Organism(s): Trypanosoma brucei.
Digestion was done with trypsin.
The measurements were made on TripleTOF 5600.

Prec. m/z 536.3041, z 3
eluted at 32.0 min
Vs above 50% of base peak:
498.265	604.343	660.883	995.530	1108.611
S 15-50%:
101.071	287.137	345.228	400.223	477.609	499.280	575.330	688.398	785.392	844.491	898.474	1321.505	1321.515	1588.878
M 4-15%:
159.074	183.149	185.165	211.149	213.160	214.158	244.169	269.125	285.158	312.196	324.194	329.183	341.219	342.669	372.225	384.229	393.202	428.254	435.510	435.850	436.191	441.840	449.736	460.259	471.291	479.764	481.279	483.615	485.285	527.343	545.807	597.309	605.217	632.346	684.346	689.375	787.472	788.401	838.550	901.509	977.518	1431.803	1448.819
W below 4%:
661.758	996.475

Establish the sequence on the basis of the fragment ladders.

The precursor m/z of 536.3041 at charge 3+ translates to a neutral mass of 1605.890 Da.

y series, C-terminal residue first, counted from water plus a proton (19.018):
y 345.228: +326.210 = residues not identified by this step
y 460.259: +115.031 = D
y 597.309: +137.050 = H
y 684.346: +87.037 = S
y 785.392: +101.046 = T
y 898.474: +113.082 = L/I
y 995.530: +97.056 = P
y 1108.611: +113.081 = L/I
y 1448.819: +340.208 = residues not identified by this step
Step from the last y ion to MH+: 158.08 = possibly A + S, or G + T (order not shown)

b ladder (N-terminus first), start = proton (1.007):
b2 159.074: +158.067 = possibly A + S, or G + T (order not shown)
b3 287.137: +128.063 = Q
b4 400.223: +113.086 = L/I
b5 499.280: +99.057 = V

These steps get as far as <gap 158.067>QLVLPLTSHD<gap 326.210>, leaving the gaps open. Leu and Ile weigh the same, so both are written L.

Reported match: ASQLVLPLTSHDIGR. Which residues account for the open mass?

158.067 = AS (calculated 158.069)
326.210 = IGR (calculated 326.207)
The whole peptide comes to 1605.884 Da, against 1605.890 measured.

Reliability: 99%
Identified fragments: 101.071 = immonium Q | 159.074 = b2 | 185.165 = LV-CO internal | 213.160 = LV internal | 269.125 = b3-H2O | 287.137 = b3 | 312.196 = PLT internal | 329.183 = SQL internal | 341.219 = QLV internal | 342.669 = y6(2+) | 345.228 = y3 | 372.225 = a4 | 393.202 = y7(2+) | 400.223 = b4 | 428.254 = SQLV internal | 449.736 = y8(2+) | 460.259 = y4 | 471.291 = a5 | 481.279 = b5-H2O | 483.615 = y13(3+) | 498.265 = y9(2+) | 499.280 = b5 | 545.807 = y10-H2O(2+) | 597.309 = y5 | 604.343 = y11(2+) | 660.883 = y12(2+) | 684.346 = y6 | 688.398 = b13(2+) | 785.392 = y7 | 898.474 = y8 | 977.518 = y9-H2O | 995.530 = y9 | 1108.611 = y10 | 1431.803 = y13-NH3 | 1448.819 = y13